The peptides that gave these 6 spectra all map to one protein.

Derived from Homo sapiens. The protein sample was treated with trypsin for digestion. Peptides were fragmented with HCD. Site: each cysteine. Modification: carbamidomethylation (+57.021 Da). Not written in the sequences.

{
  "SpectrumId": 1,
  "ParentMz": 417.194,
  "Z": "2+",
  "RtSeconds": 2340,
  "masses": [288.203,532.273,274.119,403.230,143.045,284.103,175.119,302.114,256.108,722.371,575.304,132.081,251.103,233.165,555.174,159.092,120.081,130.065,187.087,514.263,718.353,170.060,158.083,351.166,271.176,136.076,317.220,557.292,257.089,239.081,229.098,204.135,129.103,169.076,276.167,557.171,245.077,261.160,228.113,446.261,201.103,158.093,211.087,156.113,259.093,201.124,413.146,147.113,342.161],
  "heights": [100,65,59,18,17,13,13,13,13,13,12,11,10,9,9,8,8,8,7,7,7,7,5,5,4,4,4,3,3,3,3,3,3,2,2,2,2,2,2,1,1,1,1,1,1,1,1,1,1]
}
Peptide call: DWEDIR (0.99)
Peak labels: 158.09: y1-NH3, 159.09: imm W, 175.12: y1, 245.08: int ED, 271.18: y2-NH3, 274.12: a2, 284.10: b2-H2O, 288.20: y2, 302.11: b2, 351.17: y5-NH3²⁺, 403.23: y3, 413.15: b3-H2O, 514.26: y4-H2O, 532.27: y4, 718.35: y5

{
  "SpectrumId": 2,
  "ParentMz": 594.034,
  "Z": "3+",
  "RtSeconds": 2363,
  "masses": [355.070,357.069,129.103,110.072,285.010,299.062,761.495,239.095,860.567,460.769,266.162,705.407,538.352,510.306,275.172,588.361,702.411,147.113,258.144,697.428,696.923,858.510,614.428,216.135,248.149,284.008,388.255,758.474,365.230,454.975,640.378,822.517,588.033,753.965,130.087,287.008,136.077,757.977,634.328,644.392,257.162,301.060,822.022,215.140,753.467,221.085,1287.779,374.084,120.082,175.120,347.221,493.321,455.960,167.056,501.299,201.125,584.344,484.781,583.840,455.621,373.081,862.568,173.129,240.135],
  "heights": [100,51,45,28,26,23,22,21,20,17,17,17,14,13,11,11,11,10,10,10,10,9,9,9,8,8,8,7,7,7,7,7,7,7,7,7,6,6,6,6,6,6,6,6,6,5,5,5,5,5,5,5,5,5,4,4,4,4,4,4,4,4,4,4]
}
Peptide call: HKVKPDSKVFLLLQK (0.99)
Peak labels: 110.07: imm H, 120.08: imm F, 129.10: y1-H2O, 130.09: y1-NH3, 147.11: y1, 216.14: int SK, 248.15: b2-H2O, 257.16: y2-H2O, 258.14: y2-NH3, 266.16: b2, 275.17: y2, 347.22: b3-H2O, 365.23: b3, 388.26: y3, 460.77: b8²⁺, 493.32: b4, 501.30: b9-H2O²⁺, 510.31: b9²⁺, 538.35: y9²⁺, 583.84: b10²⁺, 584.34: b10²⁺+i, 588.03: prec-H2O³⁺, 588.36: prec-NH3³⁺, 614.43: y5, 640.38: b11²⁺, 644.39: y11²⁺, 696.92: b12²⁺, 697.43: b12²⁺+i, 705.41: b6, 753.47: b13²⁺, 753.97: b13²⁺+i, 757.98: y13²⁺, 758.47: y13²⁺+i, 761.50: y6, 822.02: y14²⁺, 822.52: y14²⁺+i, 860.57: y7, 1287.78: y11

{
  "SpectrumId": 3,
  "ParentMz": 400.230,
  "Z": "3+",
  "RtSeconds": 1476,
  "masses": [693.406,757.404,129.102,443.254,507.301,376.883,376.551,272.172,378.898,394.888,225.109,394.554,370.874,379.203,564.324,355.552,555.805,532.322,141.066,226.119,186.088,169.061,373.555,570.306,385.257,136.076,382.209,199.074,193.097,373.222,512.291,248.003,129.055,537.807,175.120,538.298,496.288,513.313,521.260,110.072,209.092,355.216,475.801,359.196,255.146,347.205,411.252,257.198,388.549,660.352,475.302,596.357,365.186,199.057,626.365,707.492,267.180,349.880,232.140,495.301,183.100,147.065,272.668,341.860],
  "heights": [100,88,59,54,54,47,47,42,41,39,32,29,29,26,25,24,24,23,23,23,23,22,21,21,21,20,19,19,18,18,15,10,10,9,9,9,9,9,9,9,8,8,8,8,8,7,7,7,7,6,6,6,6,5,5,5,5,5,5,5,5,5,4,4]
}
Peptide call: ANKKPM(ox)QLPR (0.99)
Peak labels: 169.06: b2-NH3, 175.12: y1, 186.09: b2, 255.15: y2-NH3, 272.17: y2, 347.21: y6-CH4SO²⁺, 376.55: y9³⁺, 376.88: y9³⁺+i, 378.90: prec-CH4SO³⁺, 379.20: y6²⁺, 385.26: y3, 394.55: prec-NH3³⁺, 394.89: prec-NH3³⁺+i, 411.25: y7-CH4SO²⁺, 443.25: y7²⁺, 475.30: y8-CH4SO²⁺, 496.29: y4-NH3, 507.30: y8²⁺, 513.31: y4, 532.32: y9-CH4SO²⁺, 555.81: y9-NH3²⁺, 564.32: y9²⁺, 596.36: y5-CH4SO, 660.35: y5, 693.41: y6-CH4SO, 757.40: y6

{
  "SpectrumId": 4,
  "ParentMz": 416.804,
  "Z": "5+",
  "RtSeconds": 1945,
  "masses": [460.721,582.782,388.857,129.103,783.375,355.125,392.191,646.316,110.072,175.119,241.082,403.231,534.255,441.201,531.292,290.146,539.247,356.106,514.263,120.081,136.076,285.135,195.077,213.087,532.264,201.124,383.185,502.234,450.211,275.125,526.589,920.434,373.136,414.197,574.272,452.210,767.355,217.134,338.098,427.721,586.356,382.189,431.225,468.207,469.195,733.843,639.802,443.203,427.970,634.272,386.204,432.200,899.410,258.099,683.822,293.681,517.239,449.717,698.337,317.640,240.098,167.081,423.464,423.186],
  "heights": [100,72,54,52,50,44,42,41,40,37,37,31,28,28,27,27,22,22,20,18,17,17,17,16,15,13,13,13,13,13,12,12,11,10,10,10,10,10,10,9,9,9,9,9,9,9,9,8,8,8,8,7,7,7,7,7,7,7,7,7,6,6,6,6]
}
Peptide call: QEDIKTSNPFHHDQLDR (0.99)
Peak labels: 110.07: imm H, 120.08: imm F, 175.12: y1, 240.10: b2-H2O, 241.08: b2-NH3, 275.13: int HH, 285.14: int FH, 290.15: y2, 355.13: b3-H2O, 356.11: b3-NH3, 373.14: b3, 382.19: int PFH, 383.19: y6-H2O²⁺, 386.20: y3-NH3, 388.86: y9³⁺, 392.19: y6²⁺, 403.23: y3, 431.23: int KTSN, 449.72: b8-H2O²⁺, 450.21: b8-NH3²⁺, 452.21: y7-NH3²⁺, 460.72: y7²⁺, 468.21: b4-H2O, 469.20: b4-NH3, 514.26: y4-NH3, 517.24: b13³⁺, 531.29: y4, 532.26: y13³⁺, 534.26: y8²⁺, 574.27: y9-NH3²⁺, 582.78: y9²⁺, 634.27: int PFHHD, 639.80: y10²⁺, 646.32: y5, 698.34: b6-NH3, 733.84: y12²⁺, 783.38: y6, 899.41: b8-NH3, 920.43: y7

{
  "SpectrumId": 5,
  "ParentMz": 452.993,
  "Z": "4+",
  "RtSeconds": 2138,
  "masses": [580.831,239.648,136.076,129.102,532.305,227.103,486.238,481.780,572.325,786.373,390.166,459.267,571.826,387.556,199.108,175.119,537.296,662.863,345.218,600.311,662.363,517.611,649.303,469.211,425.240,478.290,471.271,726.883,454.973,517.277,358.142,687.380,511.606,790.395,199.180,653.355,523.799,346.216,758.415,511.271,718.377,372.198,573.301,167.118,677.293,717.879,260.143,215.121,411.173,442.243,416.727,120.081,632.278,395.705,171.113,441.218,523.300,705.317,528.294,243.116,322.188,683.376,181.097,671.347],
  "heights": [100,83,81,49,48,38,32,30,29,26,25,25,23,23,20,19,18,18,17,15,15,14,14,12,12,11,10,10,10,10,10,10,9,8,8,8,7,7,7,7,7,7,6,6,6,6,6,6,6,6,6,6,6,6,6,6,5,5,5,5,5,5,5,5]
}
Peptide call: KMPEYPTLQKDFRR (0.99)
Peak labels: 120.08: imm F, 136.08: imm Y, 171.11: int PT-CO, 175.12: y1, 181.10: int PT-H2O, 199.11: int PT, 227.10: int PE, 239.65: y3²⁺, 243.12: b2-NH3, 260.14: b2, 358.14: int MPE, 387.56: y9³⁺, 390.17: int PEY, 416.73: y6-NH3²⁺, 425.24: y6²⁺, 469.21: b4-NH3, 478.29: y3, 481.78: y7²⁺, 486.24: b4, 517.28: y12³⁺, 517.61: y12³⁺+i, 523.30: y8-H2O²⁺, 532.31: y8²⁺, 571.83: y9-H2O²⁺, 572.33: y9-H2O²⁺+i, 580.83: y9²⁺, 600.31: b10-NH3²⁺, 632.28: b5-NH3, 649.30: b5, 653.36: y10-H2O²⁺, 662.36: y10²⁺, 662.86: y10²⁺+i, 683.38: int PTLQKD, 717.88: y11-H2O²⁺, 718.38: y11-NH3²⁺, 726.88: y11²⁺

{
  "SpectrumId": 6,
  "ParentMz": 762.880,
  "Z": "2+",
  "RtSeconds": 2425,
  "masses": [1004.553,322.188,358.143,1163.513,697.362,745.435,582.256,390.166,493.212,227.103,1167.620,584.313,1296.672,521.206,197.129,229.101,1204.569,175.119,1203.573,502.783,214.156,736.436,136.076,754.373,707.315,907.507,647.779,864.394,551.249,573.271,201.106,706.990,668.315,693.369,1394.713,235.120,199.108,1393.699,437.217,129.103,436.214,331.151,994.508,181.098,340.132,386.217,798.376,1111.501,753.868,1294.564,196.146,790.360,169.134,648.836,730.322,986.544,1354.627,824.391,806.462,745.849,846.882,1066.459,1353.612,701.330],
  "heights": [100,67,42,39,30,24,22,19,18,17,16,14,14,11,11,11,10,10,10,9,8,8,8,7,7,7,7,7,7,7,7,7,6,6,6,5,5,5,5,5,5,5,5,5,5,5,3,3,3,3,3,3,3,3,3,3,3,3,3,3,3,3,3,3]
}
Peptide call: MPEYPTLQKDFR (0.99)
Peak labels: 136.08: imm Y, 175.12: y1, 181.10: int PT-H2O, 199.11: int PT, 201.11: a2, 227.10: int PE, 229.10: b2, 322.19: y2, 340.13: b3-H2O, 358.14: b3, 390.17: int PEY, 437.22: y3, 493.21: a4, 502.78: y8²⁺, 521.21: b4, 584.31: y9²⁺, 648.84: y10²⁺, 693.37: y5, 697.36: y11²⁺, 753.87: prec-H2O²⁺, 754.37: prec-NH3²⁺, 806.46: y6, 907.51: y7, 986.54: y8-H2O, 1004.55: y8, 1167.62: y9, 1203.57: b10, 1204.57: b10+i, 1296.67: y10, 1393.70: y11, 1394.71: y11+i

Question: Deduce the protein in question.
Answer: Cyclin-dependent kinase 19 (CDK19, Q9BWU1).

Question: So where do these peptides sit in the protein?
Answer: ANKKPMQLPR (116-125), QEDIKTSNPFHHDQLDR (238-254), DWEDIR (266-271), KMPEYPTLQKDFRR (272-285), MPEYPTLQKDFR (273-284), HKVKPDSKVFLLLQK (300-314).

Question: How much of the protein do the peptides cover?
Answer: Covered: 62 of 502 residues = 12%.